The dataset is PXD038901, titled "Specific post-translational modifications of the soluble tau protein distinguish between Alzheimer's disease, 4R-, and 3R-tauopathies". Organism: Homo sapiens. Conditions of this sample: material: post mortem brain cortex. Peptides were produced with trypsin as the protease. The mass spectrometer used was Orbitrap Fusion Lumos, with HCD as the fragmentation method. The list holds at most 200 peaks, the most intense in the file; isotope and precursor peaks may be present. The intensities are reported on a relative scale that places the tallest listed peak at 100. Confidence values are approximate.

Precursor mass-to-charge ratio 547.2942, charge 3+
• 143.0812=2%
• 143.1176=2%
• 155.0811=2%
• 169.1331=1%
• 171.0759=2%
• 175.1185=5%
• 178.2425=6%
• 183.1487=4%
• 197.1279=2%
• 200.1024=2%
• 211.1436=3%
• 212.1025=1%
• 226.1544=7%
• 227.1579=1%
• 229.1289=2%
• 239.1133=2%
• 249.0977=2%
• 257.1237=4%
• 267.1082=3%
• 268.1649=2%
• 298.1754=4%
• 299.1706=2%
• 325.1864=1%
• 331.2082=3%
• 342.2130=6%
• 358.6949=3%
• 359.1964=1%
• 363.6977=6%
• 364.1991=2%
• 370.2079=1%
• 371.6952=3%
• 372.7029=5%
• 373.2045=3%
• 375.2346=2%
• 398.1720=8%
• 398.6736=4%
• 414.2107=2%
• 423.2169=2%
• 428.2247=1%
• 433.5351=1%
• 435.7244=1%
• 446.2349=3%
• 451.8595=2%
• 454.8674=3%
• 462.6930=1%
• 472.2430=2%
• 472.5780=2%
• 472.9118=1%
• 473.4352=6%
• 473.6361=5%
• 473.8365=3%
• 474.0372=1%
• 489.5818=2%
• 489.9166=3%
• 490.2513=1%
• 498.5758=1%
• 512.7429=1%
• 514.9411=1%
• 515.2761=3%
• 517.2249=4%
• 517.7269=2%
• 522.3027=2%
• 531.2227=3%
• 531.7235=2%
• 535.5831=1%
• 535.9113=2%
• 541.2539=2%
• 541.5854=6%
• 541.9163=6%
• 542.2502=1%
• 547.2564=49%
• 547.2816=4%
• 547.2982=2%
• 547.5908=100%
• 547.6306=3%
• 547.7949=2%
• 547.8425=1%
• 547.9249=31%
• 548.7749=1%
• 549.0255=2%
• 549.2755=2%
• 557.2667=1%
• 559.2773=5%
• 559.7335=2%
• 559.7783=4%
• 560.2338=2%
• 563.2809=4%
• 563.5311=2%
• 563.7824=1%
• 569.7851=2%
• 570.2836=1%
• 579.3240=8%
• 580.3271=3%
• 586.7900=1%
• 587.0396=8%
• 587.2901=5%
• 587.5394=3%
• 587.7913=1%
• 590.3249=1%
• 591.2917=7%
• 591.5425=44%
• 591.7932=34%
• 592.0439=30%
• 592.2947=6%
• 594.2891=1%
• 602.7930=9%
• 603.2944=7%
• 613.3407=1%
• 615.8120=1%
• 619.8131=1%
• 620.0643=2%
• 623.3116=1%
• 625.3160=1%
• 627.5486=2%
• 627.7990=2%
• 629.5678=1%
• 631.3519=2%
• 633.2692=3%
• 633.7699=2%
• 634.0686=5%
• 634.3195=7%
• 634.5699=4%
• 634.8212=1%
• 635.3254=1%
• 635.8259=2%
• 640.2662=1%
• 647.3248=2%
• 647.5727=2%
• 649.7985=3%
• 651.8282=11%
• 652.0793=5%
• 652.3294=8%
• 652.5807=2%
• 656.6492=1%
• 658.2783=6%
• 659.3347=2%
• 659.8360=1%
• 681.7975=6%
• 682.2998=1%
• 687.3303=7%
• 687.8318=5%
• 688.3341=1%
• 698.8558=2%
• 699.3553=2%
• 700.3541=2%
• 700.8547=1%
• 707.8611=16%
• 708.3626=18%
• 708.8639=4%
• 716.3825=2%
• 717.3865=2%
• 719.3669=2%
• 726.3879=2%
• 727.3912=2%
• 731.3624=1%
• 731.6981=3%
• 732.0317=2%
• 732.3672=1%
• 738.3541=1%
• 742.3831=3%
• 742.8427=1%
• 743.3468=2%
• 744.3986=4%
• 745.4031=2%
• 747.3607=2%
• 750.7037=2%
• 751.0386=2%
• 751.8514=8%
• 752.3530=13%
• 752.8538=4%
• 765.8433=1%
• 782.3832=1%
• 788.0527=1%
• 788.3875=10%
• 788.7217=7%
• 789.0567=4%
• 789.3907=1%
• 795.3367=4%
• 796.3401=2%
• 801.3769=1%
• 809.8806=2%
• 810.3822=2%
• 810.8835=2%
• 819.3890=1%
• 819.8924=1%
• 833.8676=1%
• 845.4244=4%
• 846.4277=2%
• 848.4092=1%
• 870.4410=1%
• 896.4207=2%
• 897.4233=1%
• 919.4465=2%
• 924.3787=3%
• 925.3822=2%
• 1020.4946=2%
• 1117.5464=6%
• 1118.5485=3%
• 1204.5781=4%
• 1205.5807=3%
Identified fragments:
- y1, 175.12
- y5, 590.32
- y6, 719.37
- y7, 848.41
- y8, 919.45
- y9, 1020.49
- y10, 1117.55
- y10²⁺, 559.28
- y11, 1204.58
- y11²⁺, 602.79
- y12²⁺, 659.33
- y13²⁺, 707.86
- y13³⁺, 472.24
- y14³⁺, 514.94
- b2, 226.15
- y13-H2O²⁺, 698.86
- b2 iso1, 227.16
- y13³⁺ iso1, 472.58
- y13³⁺ iso2, 472.91
- y10²⁺ iso1, 559.78
- y11²⁺ iso1, 603.29
- y12²⁺ iso1, 659.84
- y13-H2O²⁺ iso1, 699.36
- y13²⁺ iso1, 708.36
- y13²⁺ iso2, 708.86
- y10 iso1, 1118.55
- y11 iso1, 1205.58
Sequences that fit:
#1 PKPLSPTAEESAKER (very likely)
Elemental formula: C70H118N20O25; Calculated monoisotopic mass: 1638.8577 Da; Precursor error: +1.9 ppm; Explained intensity: 13%; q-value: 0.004; Organism: Homo sapiens